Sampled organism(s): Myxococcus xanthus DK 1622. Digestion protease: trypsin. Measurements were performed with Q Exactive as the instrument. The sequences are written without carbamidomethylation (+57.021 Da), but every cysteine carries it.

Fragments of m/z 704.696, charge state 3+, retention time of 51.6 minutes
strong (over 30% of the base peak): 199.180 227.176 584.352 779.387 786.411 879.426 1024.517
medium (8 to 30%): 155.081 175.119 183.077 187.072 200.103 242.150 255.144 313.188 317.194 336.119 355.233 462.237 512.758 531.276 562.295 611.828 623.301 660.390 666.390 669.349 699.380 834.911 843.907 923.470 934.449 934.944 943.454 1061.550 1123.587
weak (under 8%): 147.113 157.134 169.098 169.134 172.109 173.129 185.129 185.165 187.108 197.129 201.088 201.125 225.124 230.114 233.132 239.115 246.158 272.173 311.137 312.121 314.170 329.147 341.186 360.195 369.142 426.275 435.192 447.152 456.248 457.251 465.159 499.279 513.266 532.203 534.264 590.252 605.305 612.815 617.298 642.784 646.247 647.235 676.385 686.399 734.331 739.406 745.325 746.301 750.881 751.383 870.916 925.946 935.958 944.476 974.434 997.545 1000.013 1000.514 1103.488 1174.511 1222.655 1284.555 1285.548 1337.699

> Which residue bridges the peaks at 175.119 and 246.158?
Observed 71.039, residue mass 71.037, matched to alanine (A).

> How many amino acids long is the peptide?
20 residues in total.

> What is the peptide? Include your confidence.
ILQAEGYDVVTHSDPAVAAR
Chance of being right: 0.99

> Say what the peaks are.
{"169.098": "internal PA", "172.109": "internal QA-CO", "173.129": "internal VT-CO", "175.119": "y1", "183.077": "internal AE-H2O", "187.072": "internal EG", "199.180": "a2", "200.103": "internal QA", "201.088": "internal AE", "201.125": "internal VT", "227.176": "b2", "239.115": "internal TH", "242.150": "internal LQ", "246.158": "y2", "311.137": "internal QAE-H2O", "313.188": "internal LQA", "314.170": "internal DVV", "317.194": "y3", "329.147": "internal QAE", "336.119": "internal GYD", "341.186": "y7-H2O^2+", "355.233": "b3", "426.275": "b4", "462.237": "y9^2+", "465.159": "internal EGYD", "512.758": "y10^2+", "562.295": "y11^2+", "584.352": "y6", "611.828": "y12^2+", "669.349": "y13^2+", "699.380": "y7", "750.881": "y14^2+", "751.383": "y14^2+ iso1", "779.387": "y15^2+", "786.411": "y8", "834.911": "y16-H2O^2+", "843.907": "y16^2+", "870.916": "y17-NH3^2+", "879.426": "y17^2+", "923.470": "y9", "934.449": "y18-H2O^2+", "934.944": "y18-NH3^2+", "943.454": "y18^2+", "1024.517": "y10", "1123.587": "y11", "1222.655": "y12", "1337.699": "y13"}